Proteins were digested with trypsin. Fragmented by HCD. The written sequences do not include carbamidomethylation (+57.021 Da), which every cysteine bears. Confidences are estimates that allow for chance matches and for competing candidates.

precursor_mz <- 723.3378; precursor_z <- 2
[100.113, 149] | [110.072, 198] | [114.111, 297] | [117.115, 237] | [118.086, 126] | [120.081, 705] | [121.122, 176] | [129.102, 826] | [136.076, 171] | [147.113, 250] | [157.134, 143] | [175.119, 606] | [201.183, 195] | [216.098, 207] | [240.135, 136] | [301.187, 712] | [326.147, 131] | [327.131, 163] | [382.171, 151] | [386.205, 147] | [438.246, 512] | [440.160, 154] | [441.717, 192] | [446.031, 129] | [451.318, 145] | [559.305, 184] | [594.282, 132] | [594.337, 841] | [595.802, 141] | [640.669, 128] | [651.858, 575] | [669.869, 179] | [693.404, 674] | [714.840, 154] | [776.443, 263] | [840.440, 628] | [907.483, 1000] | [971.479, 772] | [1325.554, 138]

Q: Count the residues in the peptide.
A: The peptide has 14 residues.

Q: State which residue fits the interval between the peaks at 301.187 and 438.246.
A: It works out to 137.059, which fits histidine (H) (residue mass 137.059).

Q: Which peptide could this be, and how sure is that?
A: AGTNMMM(+15.99)VGVHGPK (98%)

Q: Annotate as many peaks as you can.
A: H immonium 110.07 | y1-H2O+ 129.10 | y1+ 147.11 | y3+ 301.19 | b4-H2O+ 326.15 | b4-NH3+ 327.13 | y4+ 438.25 | y6+ 594.34 | y7+ 693.40 | y8-CH4SO+ 776.44 | y8+ 840.44 | y9-CH4SO+ 907.48 | y9+ 971.48

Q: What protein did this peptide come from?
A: Filamin-C (FLNC, Q14315), residues 2663 to 2676.

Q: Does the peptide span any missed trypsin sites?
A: None were missed.

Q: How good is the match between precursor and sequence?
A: That is an error of -1.0 ppm, since the calculated m/z is 723.3385.

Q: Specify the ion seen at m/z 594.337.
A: Ion: y6+. m/z: 594.337. Corresponds to the last 6 residues (GVHGPK), charge 1+.